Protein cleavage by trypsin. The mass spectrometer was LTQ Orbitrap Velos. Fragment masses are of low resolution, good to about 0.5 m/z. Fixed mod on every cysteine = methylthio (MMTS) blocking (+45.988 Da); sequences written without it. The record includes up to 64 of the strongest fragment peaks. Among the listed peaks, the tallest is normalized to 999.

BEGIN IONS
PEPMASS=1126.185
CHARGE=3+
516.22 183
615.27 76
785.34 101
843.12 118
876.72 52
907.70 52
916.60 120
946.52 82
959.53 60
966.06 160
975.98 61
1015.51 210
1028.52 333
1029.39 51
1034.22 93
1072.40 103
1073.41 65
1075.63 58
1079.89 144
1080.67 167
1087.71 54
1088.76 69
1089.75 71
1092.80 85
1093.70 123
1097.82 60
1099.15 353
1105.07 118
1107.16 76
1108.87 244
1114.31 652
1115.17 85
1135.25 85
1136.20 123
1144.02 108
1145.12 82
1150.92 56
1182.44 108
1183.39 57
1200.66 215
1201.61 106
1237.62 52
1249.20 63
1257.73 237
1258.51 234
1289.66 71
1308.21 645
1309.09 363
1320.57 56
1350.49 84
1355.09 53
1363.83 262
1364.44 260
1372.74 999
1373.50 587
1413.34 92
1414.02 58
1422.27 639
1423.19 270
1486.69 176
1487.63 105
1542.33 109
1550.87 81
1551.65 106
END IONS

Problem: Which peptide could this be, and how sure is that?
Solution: EM(+15.99)QEVETNLQEVVFDHLHSCAFQGTPLGR
Estimated confidence: 0.99
Runners-up: nothing close

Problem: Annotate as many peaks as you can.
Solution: 946.52 y9+, 1182.44 y11+ +SC, 785.34 y14++ +HLH, 843.12 y15++ +D, 916.60 y16++ +F, 966.06 y17++ +V, 1015.51 y18++ +V, 1079.89 y19++ +E, 1144.02 y20++ +Q, 1257.73 y22++ +NL, 1308.21 y23++ +T, 1372.74 y24++ +E, 1422.27 y25++ +V, 1486.69 y26++ +E, 1550.87 y27++ +Q, 1034.22 y27+++, 1135.25 y20-H2O++, 1363.83 y24-H2O++, 1413.34 y25-H2O++, 516.22 b4-H2O+, 615.27 b5-H2O+, 1072.40 b9-H2O+, 1200.66 y21++ or b10-H2O+, 1183.39 y11+ iso1

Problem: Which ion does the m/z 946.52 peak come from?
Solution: m/z 946.52 is due to y9+, that is, the last 9 residues (AFQGTPLGR), charge 1+.